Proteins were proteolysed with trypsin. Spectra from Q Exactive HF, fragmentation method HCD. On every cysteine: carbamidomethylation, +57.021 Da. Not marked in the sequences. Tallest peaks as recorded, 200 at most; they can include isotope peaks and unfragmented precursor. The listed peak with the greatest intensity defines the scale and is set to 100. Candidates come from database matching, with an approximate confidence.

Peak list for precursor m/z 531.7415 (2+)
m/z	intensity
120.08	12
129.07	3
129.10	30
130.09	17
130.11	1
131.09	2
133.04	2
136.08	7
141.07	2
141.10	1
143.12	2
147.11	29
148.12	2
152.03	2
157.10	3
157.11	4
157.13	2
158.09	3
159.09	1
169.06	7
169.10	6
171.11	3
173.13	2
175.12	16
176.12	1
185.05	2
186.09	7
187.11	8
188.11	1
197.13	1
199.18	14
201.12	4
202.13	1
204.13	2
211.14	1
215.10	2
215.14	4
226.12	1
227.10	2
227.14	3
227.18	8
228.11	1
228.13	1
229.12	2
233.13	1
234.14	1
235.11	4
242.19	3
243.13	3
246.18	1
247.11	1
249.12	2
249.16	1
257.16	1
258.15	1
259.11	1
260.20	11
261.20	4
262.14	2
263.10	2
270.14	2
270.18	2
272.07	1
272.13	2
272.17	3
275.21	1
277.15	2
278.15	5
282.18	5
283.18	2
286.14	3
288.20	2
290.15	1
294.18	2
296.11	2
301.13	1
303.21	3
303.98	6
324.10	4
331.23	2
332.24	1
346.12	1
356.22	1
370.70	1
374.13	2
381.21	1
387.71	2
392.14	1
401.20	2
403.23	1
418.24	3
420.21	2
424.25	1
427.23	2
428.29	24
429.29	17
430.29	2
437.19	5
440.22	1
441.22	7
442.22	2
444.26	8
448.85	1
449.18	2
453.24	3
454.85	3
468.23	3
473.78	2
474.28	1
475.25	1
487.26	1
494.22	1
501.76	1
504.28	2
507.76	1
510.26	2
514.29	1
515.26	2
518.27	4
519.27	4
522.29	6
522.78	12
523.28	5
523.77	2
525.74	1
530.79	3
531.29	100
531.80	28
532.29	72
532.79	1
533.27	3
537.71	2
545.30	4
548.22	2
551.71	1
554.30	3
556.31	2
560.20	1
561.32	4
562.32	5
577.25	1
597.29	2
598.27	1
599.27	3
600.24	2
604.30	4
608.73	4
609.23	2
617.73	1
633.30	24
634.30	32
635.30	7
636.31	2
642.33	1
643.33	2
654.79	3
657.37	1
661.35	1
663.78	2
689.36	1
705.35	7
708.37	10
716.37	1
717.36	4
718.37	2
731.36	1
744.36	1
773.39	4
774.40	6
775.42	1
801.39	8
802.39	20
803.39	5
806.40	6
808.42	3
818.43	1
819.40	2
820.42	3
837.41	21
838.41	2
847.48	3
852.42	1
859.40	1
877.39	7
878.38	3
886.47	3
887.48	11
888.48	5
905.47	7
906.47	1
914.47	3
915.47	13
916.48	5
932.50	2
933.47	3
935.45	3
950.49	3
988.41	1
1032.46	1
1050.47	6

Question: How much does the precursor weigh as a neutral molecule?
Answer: First m/z − 1.00728, then × 2: 1061.468 Da.

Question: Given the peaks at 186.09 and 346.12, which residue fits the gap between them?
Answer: The distance between the peaks is 160.03, which fits the residue mass of cysteine (C) with carbamidomethylation, 160.03.

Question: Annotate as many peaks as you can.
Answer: 147.11 -> y1 | 278.15 -> y2 | 441.22 -> y3 | 554.30 -> y4 | 717.36 -> y5 | 877.39 -> y6 | 186.09 -> b2 | 346.12 -> b3 | 129.10 -> y1-H2O | 130.09 -> y1-NH3 | 169.06 -> b2-NH3 | 158.09 -> a2 | 133.04 -> imm C(cam) | 136.08 -> imm Y | 130.11 -> y1-H2O M+1 | 131.09 -> y1-NH3 M+1 | 148.12 -> y1 M+1 | 442.22 -> y3 M+1 | 718.37 -> y5 M+1

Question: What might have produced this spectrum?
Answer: {"GQCYLYMK": 0.99}
Probably mixed in: DVFRDPALK/2 at m/z 530.79, with 215.10 -> b2 | 260.20 -> y2 | 331.23 -> y3 | 428.29 -> y4 | 518.27 -> b4 | 633.30 -> b5 | 801.39 -> b7 | 914.47 -> b8